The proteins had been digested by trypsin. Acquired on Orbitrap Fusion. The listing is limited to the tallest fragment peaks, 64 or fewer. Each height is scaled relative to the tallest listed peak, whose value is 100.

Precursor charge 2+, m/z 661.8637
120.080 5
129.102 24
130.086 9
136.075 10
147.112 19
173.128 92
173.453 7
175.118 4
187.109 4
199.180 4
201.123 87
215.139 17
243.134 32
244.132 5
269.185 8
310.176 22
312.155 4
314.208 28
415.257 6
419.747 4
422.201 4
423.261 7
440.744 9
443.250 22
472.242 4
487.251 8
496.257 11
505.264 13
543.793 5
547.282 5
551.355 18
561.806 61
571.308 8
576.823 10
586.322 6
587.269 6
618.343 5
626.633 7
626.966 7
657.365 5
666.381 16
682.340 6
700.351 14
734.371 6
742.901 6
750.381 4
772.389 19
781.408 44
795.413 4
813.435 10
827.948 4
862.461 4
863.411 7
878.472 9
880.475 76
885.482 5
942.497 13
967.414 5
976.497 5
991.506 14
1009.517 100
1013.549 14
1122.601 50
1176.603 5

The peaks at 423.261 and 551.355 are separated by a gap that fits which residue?
Subtraction gives 128.094, which matches the residue mass of lysine (K) (128.095).

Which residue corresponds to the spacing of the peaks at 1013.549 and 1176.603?
It works out to 163.054, which fits tyrosine (Y) (residue mass 163.063).

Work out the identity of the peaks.
147.112 (y1), 310.176 (y2), 423.261 (y3), 551.355 (y4), 666.381 (y5), 781.408 (y6), 880.475 (y7), 440.744 (y7(2+)), 1009.517 (y8), 505.264 (y8(2+)), 1122.601 (y9), 561.806 (y9(2+)), 618.343 (y10(2+)), 201.123 (b2), 314.208 (b3), 443.250 (b4), 1013.549 (b9), 1176.603 (b10), 129.102 (y1-H2O), 130.086 (y1-NH3), 862.461 (y7-H2O), 991.506 (y8-H2O), 496.257 (y8-H2O(2+)), 173.128 (a2), 415.257 (a4), 215.139 (IE-CO internal), 243.134 (IE internal), 472.242 (DDKI internal), 136.075 (imm. Y)

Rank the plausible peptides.
SLIEVDDKIYK
Match confidence: near certain
Alternatives: n/a

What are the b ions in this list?
b2, b3, b4, b9 and b10.

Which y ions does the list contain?
y1, y2, y3, y4, y5, y6, y7, y8, y9 and y10.

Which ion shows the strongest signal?
m/z 1009.517, ion y8, the last 8 residues (EVDDKIYK), charge 1+.